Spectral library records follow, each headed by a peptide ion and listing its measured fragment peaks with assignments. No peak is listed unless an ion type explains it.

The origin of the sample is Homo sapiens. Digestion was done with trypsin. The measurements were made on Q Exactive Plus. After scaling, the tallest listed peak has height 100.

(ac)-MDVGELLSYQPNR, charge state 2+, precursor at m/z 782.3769
174.0583	15	b1
175.1190	9	y1
215.1038	11	int(DV)
289.0851	38	b2
360.1583	23	a3
386.2140	59	y3
388.1512	52	b3
401.1658	12	int(DVGE)
445.1738	50	b4
574.2195	41	b5
677.3369	46	y5
764.3701	100	y6
877.4483	65	y7
990.5349	48	y8
1176.6023	49	y10
ID confidence: very high, 99%